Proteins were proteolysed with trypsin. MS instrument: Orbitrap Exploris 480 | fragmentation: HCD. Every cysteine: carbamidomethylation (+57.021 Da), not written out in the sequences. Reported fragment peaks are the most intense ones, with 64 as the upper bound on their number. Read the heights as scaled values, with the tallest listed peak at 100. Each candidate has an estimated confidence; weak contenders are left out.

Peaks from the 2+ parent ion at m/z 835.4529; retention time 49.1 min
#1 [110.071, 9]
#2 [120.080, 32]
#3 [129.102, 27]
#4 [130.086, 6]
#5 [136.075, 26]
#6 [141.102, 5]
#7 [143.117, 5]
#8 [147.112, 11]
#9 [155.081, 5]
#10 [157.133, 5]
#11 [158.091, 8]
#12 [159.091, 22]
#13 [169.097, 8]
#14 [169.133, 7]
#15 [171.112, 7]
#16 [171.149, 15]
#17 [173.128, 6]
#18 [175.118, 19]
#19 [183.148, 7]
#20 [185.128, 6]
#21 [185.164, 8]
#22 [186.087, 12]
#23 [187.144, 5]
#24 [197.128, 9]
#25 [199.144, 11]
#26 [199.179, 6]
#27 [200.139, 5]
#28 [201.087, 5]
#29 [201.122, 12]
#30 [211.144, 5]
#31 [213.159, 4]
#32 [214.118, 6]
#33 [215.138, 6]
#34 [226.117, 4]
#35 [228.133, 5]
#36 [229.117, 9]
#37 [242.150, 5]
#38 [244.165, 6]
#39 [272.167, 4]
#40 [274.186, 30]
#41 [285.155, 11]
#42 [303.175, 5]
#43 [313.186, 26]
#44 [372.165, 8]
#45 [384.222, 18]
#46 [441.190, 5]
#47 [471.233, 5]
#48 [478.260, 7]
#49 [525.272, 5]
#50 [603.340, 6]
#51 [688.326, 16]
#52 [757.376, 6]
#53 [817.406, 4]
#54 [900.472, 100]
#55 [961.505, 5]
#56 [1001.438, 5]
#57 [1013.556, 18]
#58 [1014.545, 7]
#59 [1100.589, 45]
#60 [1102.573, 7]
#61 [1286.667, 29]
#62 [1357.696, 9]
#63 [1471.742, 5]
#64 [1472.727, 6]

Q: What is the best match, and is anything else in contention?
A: VVNAWSIPAELTDVR [confident]

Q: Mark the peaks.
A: 175.118 -> y1; 274.186 -> y2; 603.340 -> y5; 900.472 -> y8; 1013.556 -> y9; 1100.589 -> y10; 1286.667 -> y11; 1357.696 -> y12; 1471.742 -> y13; 199.144 -> b2; 313.186 -> b3; 384.222 -> b4; 158.091 -> y1-NH3; 171.149 -> a2; 141.102 -> internal PA-CO; 169.097 -> internal PA; 173.128 -> internal SI-CO; 183.148 -> internal IP-CO; 186.087 -> internal NA; 187.144 -> internal LT-CO; 197.128 -> internal LT-H2O; 201.087 -> internal AE; 201.122 -> internal SI; 211.144 -> internal IP; 214.118 -> internal VN; 215.138 -> internal LT; 285.155 -> internal VNA; 372.165 -> internal NAW; 471.233 -> internal VNAW; 159.091 -> imm(W)

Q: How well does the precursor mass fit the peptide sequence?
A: The calculated m/z comes out at 835.4490, for an error of +4.6 ppm.

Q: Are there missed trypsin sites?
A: It has none.

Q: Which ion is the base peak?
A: The peak at m/z 900.472 is the ion y8, which here means the last 8 residues (PAELTDVR), charge 1+.